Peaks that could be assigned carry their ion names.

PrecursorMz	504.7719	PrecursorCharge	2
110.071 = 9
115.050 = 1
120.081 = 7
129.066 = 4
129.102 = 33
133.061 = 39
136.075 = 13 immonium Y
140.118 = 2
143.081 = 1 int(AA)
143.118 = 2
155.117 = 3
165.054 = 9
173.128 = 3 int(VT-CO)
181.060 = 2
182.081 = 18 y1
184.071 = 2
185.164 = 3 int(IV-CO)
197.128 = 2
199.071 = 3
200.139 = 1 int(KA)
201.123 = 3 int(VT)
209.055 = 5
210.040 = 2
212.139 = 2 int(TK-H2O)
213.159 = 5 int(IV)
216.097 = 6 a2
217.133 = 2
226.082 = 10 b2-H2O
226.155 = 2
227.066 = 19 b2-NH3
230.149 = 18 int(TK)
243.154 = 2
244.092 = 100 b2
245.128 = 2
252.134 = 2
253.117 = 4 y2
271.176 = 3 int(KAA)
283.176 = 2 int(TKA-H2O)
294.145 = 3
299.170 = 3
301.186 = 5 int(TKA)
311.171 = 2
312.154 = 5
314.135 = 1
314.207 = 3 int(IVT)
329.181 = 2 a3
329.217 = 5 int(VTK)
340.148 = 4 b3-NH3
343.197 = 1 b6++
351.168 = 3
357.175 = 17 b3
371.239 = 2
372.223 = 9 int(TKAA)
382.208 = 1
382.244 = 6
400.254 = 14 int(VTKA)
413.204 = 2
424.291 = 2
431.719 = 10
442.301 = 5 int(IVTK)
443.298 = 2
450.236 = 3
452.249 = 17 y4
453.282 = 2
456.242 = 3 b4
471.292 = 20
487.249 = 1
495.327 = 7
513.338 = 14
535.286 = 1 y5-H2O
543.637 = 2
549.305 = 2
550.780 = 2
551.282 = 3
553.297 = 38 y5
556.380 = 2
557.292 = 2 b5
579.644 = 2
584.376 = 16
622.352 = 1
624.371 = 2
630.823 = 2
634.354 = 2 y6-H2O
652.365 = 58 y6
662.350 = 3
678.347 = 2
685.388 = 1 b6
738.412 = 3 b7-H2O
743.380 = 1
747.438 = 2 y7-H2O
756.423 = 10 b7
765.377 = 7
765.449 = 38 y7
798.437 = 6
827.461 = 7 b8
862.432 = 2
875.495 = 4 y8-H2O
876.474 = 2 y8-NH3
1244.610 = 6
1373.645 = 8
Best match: DQIVTKAAY (0.99)
PTMs: none | Chemical formula: C45H73N11O15 | Theoretical neutral mass: 1007.5288 Da | Precursor mass error: +0.5 ppm | Matched intensity: 61% | Backbone bonds with an ion: 7 of 8 | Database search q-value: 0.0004 | Neutral mass: 1007.529 Da | Residues whose order the peaks leave open: D1-Q2

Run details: Sample details: organism: Homo sapiens infected with Mycobacterium bovis BCG; strain: THP-1; material: macrophage-like cells (PMA-differentiated); treatment: infection with BCG-GFP; extract: HLA class I-bound peptides (W6/32 immunoprecipitation); fraction: pooled odd HPLC fractions. Data were acquired on peptides that had not been treated with a protease. Acquired on Orbitrap Fusion Lumos.